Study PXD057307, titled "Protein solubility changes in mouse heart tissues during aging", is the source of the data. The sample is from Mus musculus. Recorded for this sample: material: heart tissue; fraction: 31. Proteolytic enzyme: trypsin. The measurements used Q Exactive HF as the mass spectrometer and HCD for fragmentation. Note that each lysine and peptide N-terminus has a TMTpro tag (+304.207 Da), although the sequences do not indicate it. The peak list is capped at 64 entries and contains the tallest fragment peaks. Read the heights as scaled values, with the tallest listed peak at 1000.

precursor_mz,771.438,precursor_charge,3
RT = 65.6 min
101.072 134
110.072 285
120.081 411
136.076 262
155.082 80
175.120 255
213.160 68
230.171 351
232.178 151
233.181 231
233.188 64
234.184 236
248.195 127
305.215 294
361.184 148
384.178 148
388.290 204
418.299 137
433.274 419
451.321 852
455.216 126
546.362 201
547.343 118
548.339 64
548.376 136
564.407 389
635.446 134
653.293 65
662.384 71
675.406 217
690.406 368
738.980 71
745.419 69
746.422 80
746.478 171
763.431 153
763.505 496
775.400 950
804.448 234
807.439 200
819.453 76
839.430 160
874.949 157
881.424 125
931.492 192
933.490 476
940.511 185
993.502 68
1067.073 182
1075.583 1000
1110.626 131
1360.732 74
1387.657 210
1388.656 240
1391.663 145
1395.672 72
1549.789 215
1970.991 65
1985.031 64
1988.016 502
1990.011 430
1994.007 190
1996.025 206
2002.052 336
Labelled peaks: 451.321 [y1+ +K] | 564.407 [y2+ +L] | 635.446 [y3+ +A] | 763.505 [y4+ +Q] | 1110.626 [y7+ +TMD] | 690.406 [y9++ +LR] | 819.453 [y11++ +EE] | 940.511 [y13++ +LE] | 433.274 [b1+ +Q] | 546.362 [b2+ +L] | 675.406 [b3+ +E] | 804.448 [b4+ +E] | 933.490 [b5+ +E] | 1549.789 [b10+] | 775.400 [b10++] | 839.430 [b11++ +Q] | 874.949 [b12++ +A] | 931.492 [b13++ +L] | 746.478 [y4-NH3+] | 746.422 [y10-NH3++] | 101.072 [Imm-Q] | 305.215 [tag ion]
Proposed peptide: QLEEELRTMDQALK (99%)
Chemical formula: C87[13C]14H172N22[15N]4O32S
Bond coverage: 10 of 13
Order not fixed by the main ion series: L6-R7, T8-D10